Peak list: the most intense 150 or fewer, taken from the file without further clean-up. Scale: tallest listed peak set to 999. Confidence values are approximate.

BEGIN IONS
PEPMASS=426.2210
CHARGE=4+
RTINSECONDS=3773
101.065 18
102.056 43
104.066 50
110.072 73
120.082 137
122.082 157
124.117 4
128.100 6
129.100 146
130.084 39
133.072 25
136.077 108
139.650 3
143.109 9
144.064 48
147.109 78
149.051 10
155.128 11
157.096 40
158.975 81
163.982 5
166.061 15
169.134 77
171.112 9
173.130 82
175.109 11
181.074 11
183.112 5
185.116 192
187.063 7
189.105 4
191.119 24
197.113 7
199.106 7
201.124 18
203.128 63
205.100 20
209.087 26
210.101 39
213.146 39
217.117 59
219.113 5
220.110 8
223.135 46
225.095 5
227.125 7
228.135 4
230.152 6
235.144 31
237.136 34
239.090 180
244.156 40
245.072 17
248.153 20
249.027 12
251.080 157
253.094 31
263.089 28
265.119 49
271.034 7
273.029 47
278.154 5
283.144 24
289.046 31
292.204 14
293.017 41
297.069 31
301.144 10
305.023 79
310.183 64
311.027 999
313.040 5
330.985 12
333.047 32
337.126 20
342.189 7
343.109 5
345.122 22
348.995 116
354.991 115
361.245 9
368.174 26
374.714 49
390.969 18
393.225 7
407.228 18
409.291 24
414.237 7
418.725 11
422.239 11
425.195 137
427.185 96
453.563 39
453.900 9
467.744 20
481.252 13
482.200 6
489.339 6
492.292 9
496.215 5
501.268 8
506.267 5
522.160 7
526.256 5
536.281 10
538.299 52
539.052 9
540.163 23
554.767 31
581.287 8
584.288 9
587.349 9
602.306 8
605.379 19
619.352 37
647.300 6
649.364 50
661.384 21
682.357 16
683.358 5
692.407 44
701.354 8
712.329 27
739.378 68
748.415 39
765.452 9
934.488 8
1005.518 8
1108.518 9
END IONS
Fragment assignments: y3 at 361.245 | y4 at 489.339 | y6 at 661.384 | y7 at 748.415 | y7^2 at 374.714 | y9 at 934.488 | y9^2 at 467.744 | y10 at 1005.518 | y11 at 1108.518 | y11^2 at 554.767 | y13^3 at 453.563 | b4 at 481.252 | y1-17 at 130.084 | y2-18 at 230.152 | y12-18^2 at 602.306 | b2-18 at 227.125 | immonium H at 110.072 | y13^3 isotope at 453.900
Candidate: LMVHICAGESGDKLTK
Confidence: 90%
Error: -2.4 ppm
Share of listed intensity explained: 8%
Residues whose order the peaks leave open: L1-V3, G8-E9, G11-D12, L14-K16

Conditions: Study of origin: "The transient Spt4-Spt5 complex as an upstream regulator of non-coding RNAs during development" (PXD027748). Source organism: Paramecium tetraurelia. The study examines the role of the Spt4-Spt5 elongation complex in germline non-coding transcription during meiosis in Paramecium tetraurelia. Cells expressing 3xFLAG-tagged Spt4mB or Spt5m, and control cells, were harvested at the start of the sexual cycle, and anti-FLAG pull-downs were analysed by mass spectrometry to identify interacting proteins. The sample: material: whole-cell extract; time: beginning of sexual cycle (meiosis); medium: WGP medium, then starved; extract: anti-FLAG immunoprecipitate. Peptides were generated by digestion with trypsin. For these measurements the instrument was Q Exactive.